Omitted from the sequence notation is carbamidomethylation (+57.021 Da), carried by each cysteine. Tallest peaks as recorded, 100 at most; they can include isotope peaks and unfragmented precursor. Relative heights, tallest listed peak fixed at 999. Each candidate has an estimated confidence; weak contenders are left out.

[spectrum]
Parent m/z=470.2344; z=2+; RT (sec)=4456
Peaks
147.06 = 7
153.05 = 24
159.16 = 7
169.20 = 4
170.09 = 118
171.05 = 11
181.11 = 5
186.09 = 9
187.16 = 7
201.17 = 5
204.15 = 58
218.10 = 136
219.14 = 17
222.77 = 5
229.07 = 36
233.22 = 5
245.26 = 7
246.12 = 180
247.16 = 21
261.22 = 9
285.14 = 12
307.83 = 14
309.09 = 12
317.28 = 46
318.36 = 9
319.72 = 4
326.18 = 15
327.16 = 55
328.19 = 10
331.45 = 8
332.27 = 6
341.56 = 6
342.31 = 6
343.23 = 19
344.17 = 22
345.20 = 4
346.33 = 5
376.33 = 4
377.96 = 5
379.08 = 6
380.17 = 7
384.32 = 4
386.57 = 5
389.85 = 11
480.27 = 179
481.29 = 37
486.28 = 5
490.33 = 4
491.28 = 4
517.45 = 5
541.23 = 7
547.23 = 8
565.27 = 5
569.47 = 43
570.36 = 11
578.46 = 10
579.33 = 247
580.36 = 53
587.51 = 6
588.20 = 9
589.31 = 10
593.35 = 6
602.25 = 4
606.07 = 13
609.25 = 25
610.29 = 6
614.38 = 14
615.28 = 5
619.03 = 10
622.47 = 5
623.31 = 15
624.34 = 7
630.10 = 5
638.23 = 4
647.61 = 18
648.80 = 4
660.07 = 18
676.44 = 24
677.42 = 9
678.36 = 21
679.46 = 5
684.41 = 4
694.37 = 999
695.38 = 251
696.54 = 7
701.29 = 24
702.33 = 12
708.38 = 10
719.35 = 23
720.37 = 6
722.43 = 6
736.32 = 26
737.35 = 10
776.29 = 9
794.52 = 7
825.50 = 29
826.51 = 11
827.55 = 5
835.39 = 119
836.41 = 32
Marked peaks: 204.15 -> y2 +GK | 317.28 -> y3 +L | 480.27 -> y4 +Y | 579.33 -> y5 +V | 694.37 -> y6 +D | 825.50 -> y7 +M | 246.12 -> b2 +NM | 736.32 -> b6 | 676.44 -> y6-H2O | 229.07 -> b2-NH3 | 344.17 -> b3-NH3 | 719.35 -> b6-NH3 | 218.10 -> a2 | 481.29 -> y4 isotope | 580.36 -> y5 isotope | 677.42 -> y6-H2O isotope | 695.38 -> y6 isotope | 720.37 -> b6-NH3 isotope | 737.35 -> b6 isotope | 826.51 -> y7 isotope
Potential peptides: {"NMDVYLGK": "firm, 99%"}
Modified residues: none
Precursor mass error: +1.2 ppm
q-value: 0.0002
Precursor neutral mass: 938.454 Da
Order taken from the database: G7-K8

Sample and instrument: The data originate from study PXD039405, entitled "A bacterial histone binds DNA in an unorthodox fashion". Conditions of this sample: organism: Bdellovibrio bacteriovorus; material: cells; extract: sucrose gradient top fraction (soluble cytosolic proteins); method: LTQ Orbitrap Velos, CID, 120 min stepped gradient. Protease: trypsin. Fragmentation | CID. Fragment tolerance: 0.5 m/z.